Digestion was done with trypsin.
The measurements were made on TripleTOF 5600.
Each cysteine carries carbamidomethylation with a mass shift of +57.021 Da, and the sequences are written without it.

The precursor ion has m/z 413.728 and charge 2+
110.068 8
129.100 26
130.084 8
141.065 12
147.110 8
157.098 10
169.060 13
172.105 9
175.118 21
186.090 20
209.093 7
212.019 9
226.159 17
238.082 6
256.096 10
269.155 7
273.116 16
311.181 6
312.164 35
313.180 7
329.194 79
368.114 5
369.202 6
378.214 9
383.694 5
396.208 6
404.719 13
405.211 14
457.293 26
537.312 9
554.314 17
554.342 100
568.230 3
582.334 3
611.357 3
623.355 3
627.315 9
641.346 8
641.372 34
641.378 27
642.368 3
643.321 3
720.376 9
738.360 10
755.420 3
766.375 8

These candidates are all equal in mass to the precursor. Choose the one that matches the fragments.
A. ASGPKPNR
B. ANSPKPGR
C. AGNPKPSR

B
Matched b and y ion counts: 4 for A, 9 for B and 3 for C.

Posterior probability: 99%
Explained peaks: y1+ 175.118 | y3+ 329.194 | y4+ 457.293 | y5+ 554.342 | y6+ 641.372 | y7+ 755.420 | y7++ 378.214 | b2+ 186.090 | b3+ 273.116 | y3-H2O+ 311.181 | y3-NH3+ 312.164 | y5-NH3+ 537.312 | y6-H2O+ 623.355 | y7-H2O++ 369.202 | b2-NH3+ 169.060 | b3-NH3+ 256.096 | precursor-H2O++ 404.719 | precursor-NH3++ 405.211